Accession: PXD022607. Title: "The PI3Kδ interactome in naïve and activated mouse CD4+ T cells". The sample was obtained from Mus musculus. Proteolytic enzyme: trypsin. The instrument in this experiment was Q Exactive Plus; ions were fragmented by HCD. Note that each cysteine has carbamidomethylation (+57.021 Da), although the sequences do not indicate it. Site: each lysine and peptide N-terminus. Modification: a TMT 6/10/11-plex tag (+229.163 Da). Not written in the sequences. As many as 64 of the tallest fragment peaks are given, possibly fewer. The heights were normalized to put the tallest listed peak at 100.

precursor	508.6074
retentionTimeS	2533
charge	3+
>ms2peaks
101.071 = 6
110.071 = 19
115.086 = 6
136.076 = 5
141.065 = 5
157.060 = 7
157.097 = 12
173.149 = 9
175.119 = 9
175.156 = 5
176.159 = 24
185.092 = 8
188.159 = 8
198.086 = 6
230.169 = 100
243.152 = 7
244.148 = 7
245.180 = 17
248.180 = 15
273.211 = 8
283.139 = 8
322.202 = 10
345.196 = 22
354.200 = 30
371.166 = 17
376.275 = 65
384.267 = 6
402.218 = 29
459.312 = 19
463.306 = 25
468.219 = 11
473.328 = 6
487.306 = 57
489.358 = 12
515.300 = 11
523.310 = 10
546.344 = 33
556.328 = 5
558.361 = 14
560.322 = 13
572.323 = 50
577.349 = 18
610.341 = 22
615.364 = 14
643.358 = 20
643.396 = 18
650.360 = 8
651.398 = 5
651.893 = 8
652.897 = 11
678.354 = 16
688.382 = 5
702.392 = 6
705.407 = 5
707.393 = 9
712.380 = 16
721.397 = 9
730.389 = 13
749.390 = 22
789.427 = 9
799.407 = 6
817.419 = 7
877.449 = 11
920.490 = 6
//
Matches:
  GDLGASSPSM[+15.9949]K (prob. 99%)
PTMs: oxidation on M10; Chemical formula: C58[13C]8H112N14[15N]2O22S; Precursor error: -4.1 ppm; Protein match: AHNAK nucleoprotein (Ahnak, E9Q616); Order not shown by the fragments: G1-D2
Ions assigned: 376.275 -> y1, 523.310 -> y2, 610.341 -> y3, 707.393 -> y4, 354.200 -> y4(2+), 402.218 -> b2, 515.300 -> b3, 572.323 -> b4, 643.358 -> b5, 730.389 -> b6, 817.419 -> b7, 459.312 -> y2-CH4SO, 546.344 -> y3-CH4SO, 643.396 -> y4-CH4SO, 322.202 -> y4-CH4SO(2+), 345.196 -> y4-H2O(2+), 712.380 -> b6-H2O, 799.407 -> b7-H2O, 487.306 -> a3, 615.364 -> a5, 702.392 -> a6, 789.427 -> a7, 230.169 -> intact tag